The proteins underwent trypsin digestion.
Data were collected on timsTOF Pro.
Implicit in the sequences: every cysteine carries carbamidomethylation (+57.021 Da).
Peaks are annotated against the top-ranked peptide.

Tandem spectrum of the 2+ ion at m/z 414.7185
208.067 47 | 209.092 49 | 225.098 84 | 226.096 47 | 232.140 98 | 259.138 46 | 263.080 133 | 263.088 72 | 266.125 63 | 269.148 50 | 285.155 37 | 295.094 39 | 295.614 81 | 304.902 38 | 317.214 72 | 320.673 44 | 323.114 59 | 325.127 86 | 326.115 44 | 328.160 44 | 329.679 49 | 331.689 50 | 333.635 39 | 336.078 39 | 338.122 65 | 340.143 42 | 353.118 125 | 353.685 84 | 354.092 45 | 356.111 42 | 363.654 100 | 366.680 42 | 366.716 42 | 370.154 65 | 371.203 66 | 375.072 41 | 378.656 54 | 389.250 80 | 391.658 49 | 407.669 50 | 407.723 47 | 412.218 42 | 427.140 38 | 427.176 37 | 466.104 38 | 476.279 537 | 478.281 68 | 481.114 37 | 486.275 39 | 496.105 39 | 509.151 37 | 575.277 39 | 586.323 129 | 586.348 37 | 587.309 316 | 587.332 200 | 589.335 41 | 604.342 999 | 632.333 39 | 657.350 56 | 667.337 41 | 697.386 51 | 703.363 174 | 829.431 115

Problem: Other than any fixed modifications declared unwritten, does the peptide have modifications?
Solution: No, none.

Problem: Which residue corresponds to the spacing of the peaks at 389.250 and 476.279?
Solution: A gap of 87.029 fits serine (S), residue mass 87.032.

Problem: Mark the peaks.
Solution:
| m/z | ion |
|---|---|
| 389.250 | y3 +LTR |
| 476.279 | y4 +S |
| 604.342 | y5 +Q |
| 371.203 | y6²⁺ +H |
| 225.098 | b2 +SH |
| 259.138 | y2-NH3 |
| 586.323 | y5-H2O |
| 587.309 | y5-NH3 |
| 266.125 | internal HQ |

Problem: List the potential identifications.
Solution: SHQSLTR (almost certain)

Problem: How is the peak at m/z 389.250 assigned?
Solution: m/z 389.250, ion y3, the last 3 residues (LTR), charge 1+.

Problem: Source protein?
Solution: Uncharacterized protein (CCNA_00551, A0A0H3C734), residues 127 to 133.

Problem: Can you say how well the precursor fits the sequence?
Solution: The calculated m/z comes out at 414.7198, for an error of -3.0 ppm.

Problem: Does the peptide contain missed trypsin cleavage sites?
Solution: No.